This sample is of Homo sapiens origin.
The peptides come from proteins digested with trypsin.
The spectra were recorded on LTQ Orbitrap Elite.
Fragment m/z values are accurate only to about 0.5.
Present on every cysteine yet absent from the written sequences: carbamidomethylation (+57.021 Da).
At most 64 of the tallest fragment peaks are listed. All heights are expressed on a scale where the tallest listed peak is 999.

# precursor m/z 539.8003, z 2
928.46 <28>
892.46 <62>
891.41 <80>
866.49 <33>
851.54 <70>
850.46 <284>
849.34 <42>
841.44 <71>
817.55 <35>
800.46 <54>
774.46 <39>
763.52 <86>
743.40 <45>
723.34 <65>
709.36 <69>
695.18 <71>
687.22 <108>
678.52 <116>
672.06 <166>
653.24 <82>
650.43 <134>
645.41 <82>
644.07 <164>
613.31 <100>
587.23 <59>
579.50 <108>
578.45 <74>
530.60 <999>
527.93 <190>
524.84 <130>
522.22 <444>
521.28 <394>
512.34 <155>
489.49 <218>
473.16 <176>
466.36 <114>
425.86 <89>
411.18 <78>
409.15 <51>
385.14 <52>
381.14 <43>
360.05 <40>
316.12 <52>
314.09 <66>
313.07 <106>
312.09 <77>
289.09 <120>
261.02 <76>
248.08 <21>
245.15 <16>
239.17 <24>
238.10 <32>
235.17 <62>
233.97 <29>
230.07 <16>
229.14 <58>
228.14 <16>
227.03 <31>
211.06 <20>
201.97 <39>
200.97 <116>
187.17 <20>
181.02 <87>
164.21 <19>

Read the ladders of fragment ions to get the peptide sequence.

Precursor record: m/z 539.8003 | charge 2+ | neutral mass 1077.586 Da.

y ladder, starting at 19.018 for water plus a proton, read from the C-terminus:
y? 521.28: +502.26 = a gap, not read here
y? 650.43: +129.15 = E
y? 763.52: +113.09 = L/I
y? 850.46: +86.94 = S
Remaining mass between the last y ion and MH+: 228.13 = maybe D + L/I, or E + V, or M + P, or N + N; order not shown

From the N-terminus, the b series, with one proton (1.007) as its origin:
b2 229.14: +228.13 = maybe D + L/I, or E + V, or M + P, or N + N; order not shown
b3 316.12: +86.98 = S
b? 687.22: +371.10 = a gap, not read here
b? 800.46: +113.24 = L/I
b? 928.46: +128.00 = K/Q
The last b ion falls 132.12 short of MH+ minus water, which corresponds to a gap, not read here

Joining the ladders at b 687.22 and y 521.28: 128.90 = E

That gives <gap 228.13>SLEEL(K/Q)<gap 132.12>; these steps do not settle the rest. Read L as L or I.

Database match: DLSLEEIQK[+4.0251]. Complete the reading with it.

Gap 228.13 -> DL (228.111)
Gap 132.12 -> K[+4.0251] (132.120)
Whole peptide: calculated 1077.586 Da, measured 1077.586.

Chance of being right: 0.99
Assignments: 530.60 = p-H2O++, 521.28 = y4, 850.46 = y7, 650.43 = y5, 200.97 = a2, 687.22 = b6, 425.86 = y7++, 763.52 = y6, 411.18 = b4-H2O, 851.54 = y7 isotope, 229.14 = b2, 800.46 = b7, 316.12 = b3, 928.46 = b8, 211.06 = b2-H2O